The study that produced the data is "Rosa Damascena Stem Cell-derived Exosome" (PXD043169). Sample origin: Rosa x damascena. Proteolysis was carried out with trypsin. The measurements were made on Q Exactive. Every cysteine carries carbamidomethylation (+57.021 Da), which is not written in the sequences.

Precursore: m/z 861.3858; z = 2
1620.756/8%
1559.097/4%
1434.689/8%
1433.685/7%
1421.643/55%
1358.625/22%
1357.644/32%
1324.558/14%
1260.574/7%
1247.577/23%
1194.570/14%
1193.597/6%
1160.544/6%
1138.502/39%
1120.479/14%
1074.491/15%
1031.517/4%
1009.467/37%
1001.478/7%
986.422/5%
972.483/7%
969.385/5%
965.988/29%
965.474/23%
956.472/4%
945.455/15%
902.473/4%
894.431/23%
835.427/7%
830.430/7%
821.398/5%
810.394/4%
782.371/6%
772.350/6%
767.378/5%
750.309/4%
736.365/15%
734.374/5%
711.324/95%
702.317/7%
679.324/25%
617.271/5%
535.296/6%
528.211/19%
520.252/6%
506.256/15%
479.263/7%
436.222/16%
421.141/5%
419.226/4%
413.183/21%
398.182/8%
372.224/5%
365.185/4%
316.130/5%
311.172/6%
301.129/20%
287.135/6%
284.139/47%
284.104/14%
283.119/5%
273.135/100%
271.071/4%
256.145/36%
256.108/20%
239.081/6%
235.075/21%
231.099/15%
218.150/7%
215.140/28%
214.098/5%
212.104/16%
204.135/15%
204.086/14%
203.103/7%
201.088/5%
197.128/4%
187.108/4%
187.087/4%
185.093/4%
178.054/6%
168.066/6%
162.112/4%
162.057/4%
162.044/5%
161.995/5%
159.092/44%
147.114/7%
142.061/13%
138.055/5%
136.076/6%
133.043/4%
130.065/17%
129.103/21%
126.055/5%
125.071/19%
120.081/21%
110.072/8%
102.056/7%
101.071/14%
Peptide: NWPWEDGTNSVAM[+15.9949]AK
Probability: 99%
Modifications: oxidation on M13 | Elemental formula: C75H108N20O25S | Mass error: +3.2 ppm | Intensity explained: 47% | Backbone bonds with an ion: 11 of 14 | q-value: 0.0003 | Protein: Xylose isomerase (RchiOBHm_Chr4g0403601, A0A2P6QTL4) | Neutral mass: 1720.757 Da | Residues the ladder does not order: N1-W2, G7-T8, N9-S10
Interpreted peaks: 102.056: immonium E; 129.103: y1-H2O; 147.114: y1; 159.092: immonium W; 218.150: y2; 273.135: a2; 283.119: b2-H2O; 284.104: b2-NH3; 301.129: b2; 365.185: y3; 372.224: y4-CH4SO; 398.182: b3; 413.183: int PWE; 436.222: y4; 528.211: int PWED; 535.296: y5; 679.324: y13-CH4SO 2+; 702.317: y13-H2O 2+; 711.324: y13 2+; 736.365: y7; 830.430: y9-CH4SO; 894.431: y9; 969.385: b8-NH3; 1009.467: y10; 1120.479: y11-H2O; 1138.502: y11; 1357.644: y13-CH4SO; 1421.643: y13